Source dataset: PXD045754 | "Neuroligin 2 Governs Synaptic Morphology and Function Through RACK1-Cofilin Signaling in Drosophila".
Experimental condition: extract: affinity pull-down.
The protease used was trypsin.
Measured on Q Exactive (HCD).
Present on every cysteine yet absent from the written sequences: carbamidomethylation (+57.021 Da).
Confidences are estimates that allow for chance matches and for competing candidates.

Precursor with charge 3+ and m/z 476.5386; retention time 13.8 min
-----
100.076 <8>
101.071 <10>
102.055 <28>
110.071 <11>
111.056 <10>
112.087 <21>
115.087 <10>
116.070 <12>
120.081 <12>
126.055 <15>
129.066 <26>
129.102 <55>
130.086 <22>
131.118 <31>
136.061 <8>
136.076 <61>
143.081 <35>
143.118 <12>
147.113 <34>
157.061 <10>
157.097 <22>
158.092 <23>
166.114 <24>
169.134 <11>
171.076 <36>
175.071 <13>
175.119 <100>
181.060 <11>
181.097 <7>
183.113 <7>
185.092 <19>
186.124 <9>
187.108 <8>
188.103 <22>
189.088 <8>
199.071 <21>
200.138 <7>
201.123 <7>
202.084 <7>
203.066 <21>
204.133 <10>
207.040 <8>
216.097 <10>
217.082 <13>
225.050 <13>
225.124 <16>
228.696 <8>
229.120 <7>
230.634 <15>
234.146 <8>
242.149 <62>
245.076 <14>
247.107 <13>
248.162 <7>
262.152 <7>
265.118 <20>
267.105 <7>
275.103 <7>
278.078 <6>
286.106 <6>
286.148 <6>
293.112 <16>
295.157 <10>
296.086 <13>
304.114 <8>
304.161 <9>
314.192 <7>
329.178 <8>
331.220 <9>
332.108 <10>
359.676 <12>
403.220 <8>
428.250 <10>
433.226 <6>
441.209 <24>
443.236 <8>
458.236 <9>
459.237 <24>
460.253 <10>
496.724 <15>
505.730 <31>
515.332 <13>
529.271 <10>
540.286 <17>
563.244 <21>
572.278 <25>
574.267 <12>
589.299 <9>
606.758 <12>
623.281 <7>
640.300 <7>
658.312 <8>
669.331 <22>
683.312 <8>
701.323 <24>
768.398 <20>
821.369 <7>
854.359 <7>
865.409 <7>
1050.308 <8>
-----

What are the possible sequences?
NTSDEYEEERR (99%)

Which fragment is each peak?
E immonium at 102.055 | R-NH3 immonium at 112.087 | Y immonium at 136.076 | y1-NH3+ at 158.092 | y2++ at 166.114 | y1+ at 175.119 | a2+ at 188.103 | b2-NH3+ at 199.071 | b2+ at 216.097 | y3++ at 230.634 | b3-NH3+ at 286.106 | y4-H2O++ at 286.148 | y4++ at 295.157 | internal TSD at 304.114 | y2-NH3+ at 314.192 | y2+ at 331.220 | internal SDE at 332.108 | y5++ at 359.676 | y6++ at 441.209 | y3-NH3+ at 443.236 | y7-H2O++ at 496.724 | y7++ at 505.730 | y8++ at 563.244 | y4-NH3+ at 572.278 | y4+ at 589.299 | y9++ at 606.758 | y5-NH3+ at 701.323